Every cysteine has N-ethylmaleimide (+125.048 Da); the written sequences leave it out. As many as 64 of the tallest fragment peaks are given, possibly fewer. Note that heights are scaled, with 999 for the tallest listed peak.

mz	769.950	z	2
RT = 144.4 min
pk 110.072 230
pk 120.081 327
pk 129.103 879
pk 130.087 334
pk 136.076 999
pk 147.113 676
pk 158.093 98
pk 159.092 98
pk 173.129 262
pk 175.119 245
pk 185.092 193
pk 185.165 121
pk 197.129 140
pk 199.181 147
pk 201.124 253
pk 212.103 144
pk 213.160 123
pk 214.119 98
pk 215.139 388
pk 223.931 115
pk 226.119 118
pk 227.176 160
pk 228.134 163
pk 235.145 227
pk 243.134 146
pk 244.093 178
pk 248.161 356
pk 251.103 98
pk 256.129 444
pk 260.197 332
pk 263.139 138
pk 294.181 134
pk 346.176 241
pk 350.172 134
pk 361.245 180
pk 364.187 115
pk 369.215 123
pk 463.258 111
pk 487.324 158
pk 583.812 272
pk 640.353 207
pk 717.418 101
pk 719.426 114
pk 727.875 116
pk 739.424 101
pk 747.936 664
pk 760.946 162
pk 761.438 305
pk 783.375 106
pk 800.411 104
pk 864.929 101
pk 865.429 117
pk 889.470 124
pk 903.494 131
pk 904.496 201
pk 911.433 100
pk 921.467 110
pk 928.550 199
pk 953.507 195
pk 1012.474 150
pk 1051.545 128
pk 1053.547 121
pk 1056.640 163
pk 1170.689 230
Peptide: (+26.02)-TGALNKNEVVNLLK
Confidence: favoured
Measured neutral mass: 1537.885 Da
Ions assigned: y1 147.113; y2 260.197; y4 487.324; y8 928.550; y9 1056.640; y10 1170.689; b2 185.092; b3 256.129; b4 369.215; b9 953.507; b11 2+ 583.812; b12 2+ 640.353; y1-H2O 129.103; y1-NH3 130.087; a3 228.134; precursor-H2O 2+ 760.946; precursor-NH3 2+ 761.438

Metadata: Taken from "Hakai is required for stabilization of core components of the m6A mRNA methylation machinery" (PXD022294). Sample from Drosophila melanogaster. Conditions of this sample: strain: S2R+; material: cells; genotype: control knockdown (lacZ dsRNA). Proteins were proteolysed with trypsin. MS/MS on Q Exactive Plus, fragmentation by HCD.